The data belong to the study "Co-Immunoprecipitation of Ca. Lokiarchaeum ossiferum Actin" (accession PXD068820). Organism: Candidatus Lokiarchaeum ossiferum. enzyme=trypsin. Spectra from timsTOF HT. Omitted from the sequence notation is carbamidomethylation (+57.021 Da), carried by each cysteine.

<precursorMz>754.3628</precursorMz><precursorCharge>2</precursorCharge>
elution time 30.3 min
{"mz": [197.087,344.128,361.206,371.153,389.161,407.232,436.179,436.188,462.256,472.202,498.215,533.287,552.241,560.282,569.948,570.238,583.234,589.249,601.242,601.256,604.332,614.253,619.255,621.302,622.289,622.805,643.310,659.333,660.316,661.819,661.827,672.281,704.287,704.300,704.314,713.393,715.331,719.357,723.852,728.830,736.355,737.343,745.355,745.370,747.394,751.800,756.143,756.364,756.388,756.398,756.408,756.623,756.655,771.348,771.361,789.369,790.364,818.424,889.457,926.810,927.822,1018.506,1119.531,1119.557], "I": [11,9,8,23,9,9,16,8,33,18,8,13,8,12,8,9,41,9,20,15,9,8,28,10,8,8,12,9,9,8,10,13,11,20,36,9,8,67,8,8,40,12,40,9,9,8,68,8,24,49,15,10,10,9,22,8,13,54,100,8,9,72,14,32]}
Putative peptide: GETTTEAVDAATAE(me)K
Conf.: 0.80
Competing matches: GETTTEAVDAATAEK(me) 0.10
The peaks do not settle the modification site.
Organism: Streptococcus sp.; Precursor neutral mass: 1506.711 Da
Fragment ions for the first candidate: 361.21 -> y3, 462.26 -> y4, 533.29 -> y5, 604.33 -> y6, 719.36 -> y7, 818.42 -> y8, 889.46 -> y9, 1018.51 -> y10, 1119.56 -> y11, 560.28 -> y11++, 389.16 -> b4, 619.26 -> b6, 789.37 -> b8, 371.15 -> b4-H2O, 472.20 -> b5-H2O, 601.24 -> b6-H2O, 672.28 -> b7-H2O, 771.35 -> b8-H2O, 745.36 -> p-H2O++